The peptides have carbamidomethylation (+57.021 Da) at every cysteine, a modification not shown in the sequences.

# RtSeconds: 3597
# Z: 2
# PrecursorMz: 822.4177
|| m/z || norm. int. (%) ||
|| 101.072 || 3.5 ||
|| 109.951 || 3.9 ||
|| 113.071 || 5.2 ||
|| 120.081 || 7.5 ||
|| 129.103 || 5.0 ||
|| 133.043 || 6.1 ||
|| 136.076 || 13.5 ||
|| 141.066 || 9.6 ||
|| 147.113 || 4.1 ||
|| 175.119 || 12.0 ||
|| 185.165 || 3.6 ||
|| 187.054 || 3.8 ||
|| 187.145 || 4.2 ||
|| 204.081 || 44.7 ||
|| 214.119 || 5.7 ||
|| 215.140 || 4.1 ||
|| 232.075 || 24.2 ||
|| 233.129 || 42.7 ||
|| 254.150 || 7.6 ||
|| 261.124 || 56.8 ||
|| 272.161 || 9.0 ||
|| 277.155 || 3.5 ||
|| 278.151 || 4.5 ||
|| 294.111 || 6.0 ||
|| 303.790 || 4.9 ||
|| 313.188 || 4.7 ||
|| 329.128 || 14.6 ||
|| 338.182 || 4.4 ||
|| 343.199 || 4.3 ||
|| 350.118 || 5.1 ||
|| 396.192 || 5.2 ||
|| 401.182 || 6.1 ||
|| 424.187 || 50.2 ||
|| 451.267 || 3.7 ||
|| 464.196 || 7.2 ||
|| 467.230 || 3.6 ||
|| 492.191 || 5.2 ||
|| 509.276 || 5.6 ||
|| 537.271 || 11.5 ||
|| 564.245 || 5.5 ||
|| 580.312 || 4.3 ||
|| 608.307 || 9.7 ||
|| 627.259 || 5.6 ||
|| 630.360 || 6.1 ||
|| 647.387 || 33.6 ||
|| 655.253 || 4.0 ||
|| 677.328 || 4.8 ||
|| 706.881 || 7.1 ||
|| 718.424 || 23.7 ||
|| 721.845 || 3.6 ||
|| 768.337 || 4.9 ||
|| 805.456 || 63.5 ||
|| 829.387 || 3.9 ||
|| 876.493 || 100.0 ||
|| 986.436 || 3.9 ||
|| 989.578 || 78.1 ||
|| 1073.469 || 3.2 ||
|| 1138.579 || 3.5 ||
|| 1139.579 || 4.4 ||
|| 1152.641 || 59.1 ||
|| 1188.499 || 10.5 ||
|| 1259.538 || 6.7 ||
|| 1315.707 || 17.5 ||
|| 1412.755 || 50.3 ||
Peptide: CAPYYLASAPVLYR
Estimated confidence: 0.99
Modifications: only the fixed ones | Elemental formula: C77H114N18O20S | Theoretical neutral mass: 1642.8177 Da | Explained intensity: 83% | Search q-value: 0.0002 | Neutral mass: 1642.821 Da
Fragment assignments: 175.119 (y1) | 338.182 (y2) | 451.267 (y3) | 647.387 (y5) | 718.424 (y6) | 805.456 (y7) | 876.493 (y8) | 989.578 (y9) | 1152.641 (y10) | 1315.707 (y11) | 1412.755 (y12) | 706.881 (y12 2+) | 232.075 (b2) | 329.128 (b3) | 492.191 (b4) | 655.253 (b5) | 768.337 (b6) | 630.360 (y5-NH3) | 133.043 (a1) | 204.081 (a2) | 464.196 (a4) | 627.259 (a5) | 233.129 (int(PY-CO)) | 254.150 (int(LAS-H2O)) | 261.124 (int(PY)) | 272.161 (int(LAS)) | 277.155 (int(YL)) | 343.199 (int(LASA)) | 424.187 (int(PYY)) | 537.271 (int(PYYL)) | 608.307 (int(PYYLA)) | 136.076 (Imm-Y)

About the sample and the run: The origin of the sample is Actinia fragacea. Sample conditions: extract: SDT buffer protein extract, trypsin digest. Digestion: trypsin. The spectra come from Q Exactive HF, and fragmentation was by HCD.